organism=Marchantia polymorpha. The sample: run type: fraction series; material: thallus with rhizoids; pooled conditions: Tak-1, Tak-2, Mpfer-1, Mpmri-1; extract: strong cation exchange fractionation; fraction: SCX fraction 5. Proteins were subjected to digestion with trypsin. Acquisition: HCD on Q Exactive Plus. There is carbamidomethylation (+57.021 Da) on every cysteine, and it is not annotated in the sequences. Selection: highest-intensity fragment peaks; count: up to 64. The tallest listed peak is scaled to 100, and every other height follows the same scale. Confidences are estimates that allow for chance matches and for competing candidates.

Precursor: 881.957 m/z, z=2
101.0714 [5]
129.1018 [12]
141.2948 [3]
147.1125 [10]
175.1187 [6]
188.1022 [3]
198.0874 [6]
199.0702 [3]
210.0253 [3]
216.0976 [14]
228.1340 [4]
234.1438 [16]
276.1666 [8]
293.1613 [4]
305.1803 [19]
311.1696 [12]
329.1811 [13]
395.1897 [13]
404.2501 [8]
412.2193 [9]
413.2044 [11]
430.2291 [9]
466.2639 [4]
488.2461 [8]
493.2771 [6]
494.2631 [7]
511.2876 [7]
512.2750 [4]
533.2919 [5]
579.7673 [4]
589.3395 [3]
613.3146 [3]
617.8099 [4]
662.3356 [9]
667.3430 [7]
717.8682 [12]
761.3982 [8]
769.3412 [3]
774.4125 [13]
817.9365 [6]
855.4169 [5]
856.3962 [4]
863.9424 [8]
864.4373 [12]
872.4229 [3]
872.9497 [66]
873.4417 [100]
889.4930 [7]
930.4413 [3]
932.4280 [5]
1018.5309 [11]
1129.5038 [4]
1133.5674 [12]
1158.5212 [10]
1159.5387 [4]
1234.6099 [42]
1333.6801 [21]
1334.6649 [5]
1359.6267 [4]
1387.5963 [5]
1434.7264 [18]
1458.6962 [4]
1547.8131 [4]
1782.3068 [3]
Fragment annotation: {"147.1125": "y1 +K", "234.1438": "y2 +S", "305.1803": "y3 +A", "404.2501": "y4 +V", "533.2919": "y5 +E", "662.3356": "y6 +E", "761.3982": "y7 +V", "889.4930": "y8 +K", "1018.5309": "y9 +E", "1133.5674": "y10 +D", "1234.6099": "y11 +T", "617.8099": "y11++", "1333.6801": "y12 +V", "667.3430": "y12++", "1434.7264": "y13 +T", "717.8682": "y13++", "1547.8131": "y14 +L", "774.4125": "y14++", "216.0976": "b2 +QS", "329.1811": "b3 +L", "430.2291": "b4 +T", "129.1018": "y1-H2O", "198.0874": "b2-H2O", "199.0702": "b2-NH3", "311.1696": "b3-H2O", "412.2193": "b4-H2O", "413.2044": "b4-NH3", "511.2876": "b5-H2O", "512.2750": "b5-NH3", "613.3146": "b6-NH3", "856.3962": "b8-H2O", "101.0714": "a1", "188.1022": "a2", "872.9497": "prec-H2O++", "873.4417": "prec-NH3++"}
Peptide call: QSLTVTDEKVEEVASK
Probability: 99%
Modified residues: none; Formula: C74H127N19O30; Monoisotopic mass: 1761.8996 Da; Backbone bonds with an ion: 14 of 15; Protein match: Uncharacterized protein (AXG93_163s1270, A0A176VCA7); Location: 746-761; Taxon: Marchantia polymorpha; Measured neutral mass: 1761.899 Da; Stretches of unproven order: Q1-S2